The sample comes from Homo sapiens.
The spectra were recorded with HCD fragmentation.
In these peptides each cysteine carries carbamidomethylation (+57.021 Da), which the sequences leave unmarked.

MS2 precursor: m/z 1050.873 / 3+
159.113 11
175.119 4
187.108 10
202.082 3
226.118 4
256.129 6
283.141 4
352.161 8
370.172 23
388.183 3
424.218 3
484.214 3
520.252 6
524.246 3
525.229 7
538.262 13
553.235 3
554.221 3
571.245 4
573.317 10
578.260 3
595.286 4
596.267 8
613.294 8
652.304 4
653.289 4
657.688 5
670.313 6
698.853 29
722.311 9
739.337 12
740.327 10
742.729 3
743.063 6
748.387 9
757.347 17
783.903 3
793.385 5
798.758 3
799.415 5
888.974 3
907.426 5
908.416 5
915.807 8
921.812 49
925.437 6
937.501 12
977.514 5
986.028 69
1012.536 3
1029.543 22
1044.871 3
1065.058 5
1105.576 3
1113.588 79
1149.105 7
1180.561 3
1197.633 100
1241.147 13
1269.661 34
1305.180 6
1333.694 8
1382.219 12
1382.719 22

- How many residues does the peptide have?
  It contains 33 residues.

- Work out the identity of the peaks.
  175.119 = y1 +R | 573.317 = y5 | 799.415 = y7 +PE | 1012.536 = y9 +GR | 698.853 = y13^2+ | 748.387 = y14^2+ +V | 783.903 = y15^2+ +A | 888.974 = y17^2+ +PL | 937.501 = y18^2+ +P | 986.028 = y19^2+ +P | 1029.543 = y20^2+ +S | 1065.058 = y21^2+ +A | 1113.588 = y22^2+ +P | 1149.105 = y23^2+ +A | 1197.633 = y24^2+ +P | 1241.147 = y25^2+ +S | 1269.661 = y26^2+ +G | 1305.180 = y27^2+ +A | 1333.694 = y28^2+ +G | 1382.219 = y29^2+ +P | 187.108 = b2 +SV | 388.183 = b4 +SN | 613.294 = b7 +PGA | 670.313 = b8 +G | 757.347 = b9 +S | 925.437 = b11 +PA | 1180.561 = b14 +PAS | 977.514 = y19-NH3^2+ | 256.129 = b3-H2O | 370.172 = b4-H2O | 524.246 = b6-H2O | 525.229 = b6-NH3 | 595.286 = b7-H2O | 596.267 = b7-NH3 | 652.304 = b8-H2O | 653.289 = b8-NH3 | 739.337 = b9-H2O | 740.327 = b9-NH3 | 907.426 = b11-H2O | 908.416 = b11-NH3 | 159.113 = a2 | 1044.871 = prec-H2O^3+ | 202.082 = internal-SN | 226.118 = internal-PGA | 283.141 = internal-PGAG | 424.218 = internal-PAPAS | 1382.719 = y29^2+ M+1

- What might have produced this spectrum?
  1. SVSNPGAGSPAPASPPPLAVPGTEGRPEPVAMR (0.99)

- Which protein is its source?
  Trafficking protein particle complex subunit 12 (TRAPPC12, Q8WVT3), residues 234 to 266.

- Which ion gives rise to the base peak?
  Ion y24^2+ is the peak at m/z 1197.633: the last 24 residues (PAPASPPPLAVPGTEGRPEPVAMR), charge 2+.

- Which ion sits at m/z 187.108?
  m/z 187.108 corresponds to b2, i.e. the first 2 residues (SV), charge 1+.